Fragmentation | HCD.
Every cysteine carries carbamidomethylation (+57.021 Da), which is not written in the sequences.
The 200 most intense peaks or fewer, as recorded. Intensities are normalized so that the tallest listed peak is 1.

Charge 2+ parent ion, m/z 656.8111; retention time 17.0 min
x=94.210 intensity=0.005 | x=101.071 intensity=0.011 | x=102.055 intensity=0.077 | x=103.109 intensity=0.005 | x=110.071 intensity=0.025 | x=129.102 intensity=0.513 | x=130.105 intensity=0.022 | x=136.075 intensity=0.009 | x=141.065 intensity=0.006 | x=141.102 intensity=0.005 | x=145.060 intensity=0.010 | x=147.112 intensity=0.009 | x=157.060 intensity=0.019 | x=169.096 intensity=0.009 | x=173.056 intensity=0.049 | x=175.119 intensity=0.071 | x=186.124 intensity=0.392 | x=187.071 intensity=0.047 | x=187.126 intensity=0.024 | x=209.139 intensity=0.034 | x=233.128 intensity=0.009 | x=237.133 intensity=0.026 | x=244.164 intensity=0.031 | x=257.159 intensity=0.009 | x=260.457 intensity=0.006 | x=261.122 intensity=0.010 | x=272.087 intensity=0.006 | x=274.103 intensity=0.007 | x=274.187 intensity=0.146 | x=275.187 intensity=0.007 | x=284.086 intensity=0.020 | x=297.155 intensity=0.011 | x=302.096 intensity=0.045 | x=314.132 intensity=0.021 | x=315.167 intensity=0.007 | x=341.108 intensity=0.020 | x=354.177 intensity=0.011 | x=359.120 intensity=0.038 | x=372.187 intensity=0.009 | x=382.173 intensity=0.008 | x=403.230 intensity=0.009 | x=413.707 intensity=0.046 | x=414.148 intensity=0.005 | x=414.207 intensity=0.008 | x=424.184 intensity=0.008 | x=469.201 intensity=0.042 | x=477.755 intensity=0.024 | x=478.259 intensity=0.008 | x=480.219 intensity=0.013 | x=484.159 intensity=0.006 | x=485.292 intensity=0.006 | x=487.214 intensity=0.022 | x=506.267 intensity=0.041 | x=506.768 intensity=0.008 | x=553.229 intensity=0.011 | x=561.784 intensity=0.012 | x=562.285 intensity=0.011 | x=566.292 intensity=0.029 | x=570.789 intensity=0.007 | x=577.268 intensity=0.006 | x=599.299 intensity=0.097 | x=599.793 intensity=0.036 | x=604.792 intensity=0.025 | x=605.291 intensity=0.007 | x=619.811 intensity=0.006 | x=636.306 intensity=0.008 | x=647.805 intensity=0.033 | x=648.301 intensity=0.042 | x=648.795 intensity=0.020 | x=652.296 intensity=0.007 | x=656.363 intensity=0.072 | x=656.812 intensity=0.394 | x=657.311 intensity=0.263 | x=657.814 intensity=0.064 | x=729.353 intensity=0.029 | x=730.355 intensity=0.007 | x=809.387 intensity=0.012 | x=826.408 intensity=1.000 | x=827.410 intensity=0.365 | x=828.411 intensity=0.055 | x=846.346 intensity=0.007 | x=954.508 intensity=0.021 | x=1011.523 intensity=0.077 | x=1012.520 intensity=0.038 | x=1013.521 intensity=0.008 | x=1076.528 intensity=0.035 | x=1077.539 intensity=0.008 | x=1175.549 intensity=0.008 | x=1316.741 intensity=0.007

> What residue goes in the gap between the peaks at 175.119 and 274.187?
Here the gap is 99.068, a match for valine (V) with its residue mass of 99.068.

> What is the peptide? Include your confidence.
DGEGKPYYEVR
How sure: high, 99%

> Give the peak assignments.
826.408 y6
656.812 precursor^2
186.124 int(GK)
827.410 y6 13C
657.311 precursor^2 13C
274.187 y2
599.299 y10^2
102.055 imm E
1011.523 y8
175.119 y1
657.814 precursor^2 13C2
828.411 y6 13C2
173.056 b2
187.071 int(GE)
413.707 y6^2
302.096 b3
469.201 b5-H2O
648.301 precursor-NH3^2
506.267 y8^2
1012.520 y8 13C
359.120 b4
647.805 precursor-H2O^2
729.353 y5
566.292 y4
187.126 int(GK) 13C
477.755 y7^2
487.214 b5
954.508 y7
341.108 b4-H2O
284.086 b3-H2O
809.387 y6-NH3
561.784 y9-H2O^2
297.155 int(EGK-H2O)
553.229 int(PYYE)
562.285 y9-H2O^2 13C
145.060 a2
261.122 int(PY)
403.230 y3
136.075 imm Y
372.187 int(GEGK)
233.128 int(PY-CO)
257.159 y2-NH3
414.207 y6^2 13C
424.184 int(PYY)
478.259 y7^2 13C
506.768 y8^2 13C
1013.521 y8 13C2
652.296 int(PYYEV)
315.167 int(EGK)
730.355 y5 13C
274.103 a3
570.789 y9^2
275.187 y2 13C

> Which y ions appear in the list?
y1, y2, y3, y4, y5, y6, y7, y8, y9 and y10.

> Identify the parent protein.
Dipeptidyl peptidase 3 (DPP3, Q9NY33), residues 205 to 215.

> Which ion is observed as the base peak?
The peak at m/z 826.408 is y6: the last 6 residues (PYYEVR), charge 1+.